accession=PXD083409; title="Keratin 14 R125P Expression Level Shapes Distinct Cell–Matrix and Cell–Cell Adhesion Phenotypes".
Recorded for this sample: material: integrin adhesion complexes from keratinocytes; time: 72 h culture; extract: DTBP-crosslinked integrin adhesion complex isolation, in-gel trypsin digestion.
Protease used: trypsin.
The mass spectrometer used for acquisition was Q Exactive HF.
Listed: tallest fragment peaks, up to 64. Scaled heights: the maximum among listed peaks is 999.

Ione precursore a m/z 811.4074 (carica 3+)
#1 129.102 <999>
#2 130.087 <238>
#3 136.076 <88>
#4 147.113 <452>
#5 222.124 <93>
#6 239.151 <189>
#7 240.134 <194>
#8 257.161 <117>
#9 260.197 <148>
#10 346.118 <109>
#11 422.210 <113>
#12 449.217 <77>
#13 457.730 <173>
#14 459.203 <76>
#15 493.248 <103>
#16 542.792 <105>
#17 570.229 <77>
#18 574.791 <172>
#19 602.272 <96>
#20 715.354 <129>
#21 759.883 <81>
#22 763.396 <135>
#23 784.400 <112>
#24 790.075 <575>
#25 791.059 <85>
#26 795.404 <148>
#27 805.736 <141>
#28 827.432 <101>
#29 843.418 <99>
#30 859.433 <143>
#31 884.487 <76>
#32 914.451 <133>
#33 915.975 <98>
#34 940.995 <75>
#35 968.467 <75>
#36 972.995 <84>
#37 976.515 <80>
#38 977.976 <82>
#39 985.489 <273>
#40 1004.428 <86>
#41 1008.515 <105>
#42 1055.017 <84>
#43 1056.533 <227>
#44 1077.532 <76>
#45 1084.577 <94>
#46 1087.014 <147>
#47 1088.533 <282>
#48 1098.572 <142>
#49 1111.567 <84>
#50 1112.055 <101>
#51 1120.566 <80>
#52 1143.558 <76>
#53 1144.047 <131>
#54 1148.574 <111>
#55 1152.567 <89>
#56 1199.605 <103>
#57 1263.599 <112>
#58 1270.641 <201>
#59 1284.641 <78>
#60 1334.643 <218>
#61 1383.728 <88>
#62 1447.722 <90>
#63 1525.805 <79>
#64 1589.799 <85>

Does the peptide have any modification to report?
Yes, carbamidomethylation on C3 and oxidation on M19.

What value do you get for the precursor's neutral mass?
The expression (m/z − 1.00728) × 3 evaluates to 2431.200 Da.

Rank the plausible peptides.
KQC[+57.0215]ANLQAAIADAEQRGEM[+15.9949]ALK
Estimated probability: 99%

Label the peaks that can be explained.
129.102 (y1-18), 790.075 (prec-64(3+)), 147.113 (y1), 1088.533 (y20(2+)), 985.489 (b9), 130.087 (y1-17), 1056.533 (y20-64(2+)), 1334.643 (y12), 1270.641 (y12-64), 240.134 (b2-17), 239.151 (b2-18), 457.730 (b8(2+)), 574.791 (y10(2+)), 795.404 (y15(2+)), 260.197 (y2), 1087.014 (b20(2+)), 859.433 (y16(2+)), 1098.572 (b10), 805.736 (prec-17(3+)), 914.451 (b8), 1144.047 (y21-17(2+)), 715.354 (b6), 257.161 (b2), 422.210 (b7(2+)), 1263.599 (y11), 1148.574 (y10), 346.118 (internal C[+57.0215]AN), 542.792 (y10-64(2+)), 1008.515 (y19(2+)), 493.248 (b9(2+)), 1199.605 (y11-64), 827.432 (y16-64(2+)), 843.418 (b7), 915.975 (y17(2+)), 602.272 (b5), 1084.577 (y10-64), 1447.722 (y13), 1152.567 (y21(2+)), 1383.728 (y13-64), 1589.799 (y15), 972.995 (y18(2+)), 977.976 (b18(2+)), 759.883 (y14(2+)), 1120.566 (y21-64(2+)), 976.515 (y19-64(2+)), 1525.805 (y15-64), 1284.641 (b12), 449.217 (b8-17(2+)), 459.203 (internal C[+57.0215]ANL), 1143.558 (b21(2+)), 1077.532 (y9), 968.467 (b9-17), 940.995 (y18-64(2+))

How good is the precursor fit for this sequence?
The error is +2.3 ppm, given a calculated m/z of 811.4055.